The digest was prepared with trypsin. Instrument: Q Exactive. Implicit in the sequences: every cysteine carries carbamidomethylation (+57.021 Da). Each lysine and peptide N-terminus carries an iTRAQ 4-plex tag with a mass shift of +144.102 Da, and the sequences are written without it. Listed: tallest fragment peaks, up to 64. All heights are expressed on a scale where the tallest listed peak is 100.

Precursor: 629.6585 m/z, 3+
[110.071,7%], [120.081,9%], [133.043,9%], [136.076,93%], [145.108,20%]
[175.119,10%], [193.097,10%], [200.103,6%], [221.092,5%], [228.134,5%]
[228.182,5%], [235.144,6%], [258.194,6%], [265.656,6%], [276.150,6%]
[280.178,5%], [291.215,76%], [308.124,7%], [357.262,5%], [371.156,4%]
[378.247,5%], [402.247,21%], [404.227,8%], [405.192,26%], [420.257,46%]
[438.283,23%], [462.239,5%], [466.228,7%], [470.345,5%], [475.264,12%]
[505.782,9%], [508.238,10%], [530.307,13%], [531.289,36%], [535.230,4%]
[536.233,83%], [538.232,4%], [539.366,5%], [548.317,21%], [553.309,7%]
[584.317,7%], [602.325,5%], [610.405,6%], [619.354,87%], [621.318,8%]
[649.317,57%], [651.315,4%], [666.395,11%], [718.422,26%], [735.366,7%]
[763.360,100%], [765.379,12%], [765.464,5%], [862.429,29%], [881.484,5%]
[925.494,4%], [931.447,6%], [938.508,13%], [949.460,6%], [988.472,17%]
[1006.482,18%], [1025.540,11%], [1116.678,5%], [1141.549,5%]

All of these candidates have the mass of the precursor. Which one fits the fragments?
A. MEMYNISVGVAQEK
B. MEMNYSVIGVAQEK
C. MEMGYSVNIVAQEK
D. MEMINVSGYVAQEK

Candidate D: MEMINVSGYVAQEK. In terms of matched b and y ions, the counts are 8 for A, 8 for B, 8 for C and 16 for D.

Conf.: 99%
Fragment ions:
y1	291.215
y2	420.257
y3	548.317
y4	619.354
y5	718.422
y6	881.484
y7	938.508
y8	1025.540
b1	276.150
b2	405.192
b3	536.233
b4	649.317
b5	763.360
b6	862.429
b7	949.460
b8	1006.482
y2-H2O	402.247
y3-H2O	530.307
y3-NH3	531.289
y3-H2O²⁺	265.656
y4-NH3	602.325
b7-H2O	931.447
b8-H2O	988.472
a3	508.238
a4	621.318
a5	735.366
internal GY-CO	193.097
internal AQ	200.103
internal GY	221.092
internal IN	228.134
internal SGY	308.124
immonium Y	136.076
cleaved tag	145.108